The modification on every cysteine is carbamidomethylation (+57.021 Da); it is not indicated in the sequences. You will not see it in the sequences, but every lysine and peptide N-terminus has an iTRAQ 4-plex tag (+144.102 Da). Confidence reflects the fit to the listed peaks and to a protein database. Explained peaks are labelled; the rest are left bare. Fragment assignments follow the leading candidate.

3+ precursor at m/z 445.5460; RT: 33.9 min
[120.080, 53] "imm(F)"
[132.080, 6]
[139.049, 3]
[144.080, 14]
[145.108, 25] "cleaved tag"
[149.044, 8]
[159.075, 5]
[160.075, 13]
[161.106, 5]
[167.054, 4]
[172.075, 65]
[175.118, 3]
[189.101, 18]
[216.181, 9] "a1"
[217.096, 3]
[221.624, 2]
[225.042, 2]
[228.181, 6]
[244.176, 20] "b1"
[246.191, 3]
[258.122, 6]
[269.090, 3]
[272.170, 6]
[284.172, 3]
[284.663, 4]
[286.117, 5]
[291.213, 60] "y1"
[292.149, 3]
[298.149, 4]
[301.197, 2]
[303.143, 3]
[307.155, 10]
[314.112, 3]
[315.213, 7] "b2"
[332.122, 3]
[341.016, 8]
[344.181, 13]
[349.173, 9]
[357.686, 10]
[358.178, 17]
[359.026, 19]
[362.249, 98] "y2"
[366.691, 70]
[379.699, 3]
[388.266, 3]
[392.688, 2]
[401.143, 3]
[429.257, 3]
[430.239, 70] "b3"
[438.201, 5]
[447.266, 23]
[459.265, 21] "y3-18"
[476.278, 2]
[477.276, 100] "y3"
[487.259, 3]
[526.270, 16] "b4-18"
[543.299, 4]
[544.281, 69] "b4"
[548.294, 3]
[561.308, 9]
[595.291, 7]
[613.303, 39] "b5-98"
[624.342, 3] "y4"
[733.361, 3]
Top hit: VADNS[Phospho]FDAK - 99%
Modified residues: phosphorylation on S5; Precursor mass error: +0.2 ppm; Matched intensity: 58%; Backbone bonds with an ion: 8 of 8; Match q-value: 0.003; Stretches of unproven order: none

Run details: The biological source of the sample is Homo sapiens. Quantitative phosphoproteomics comparing a metastatic clone of the colorectal cancer cell line HCT116 with its non-metastatic parent clone. The sample was digested using trypsin. Note that the instrument was LTQ Orbitrap Velos.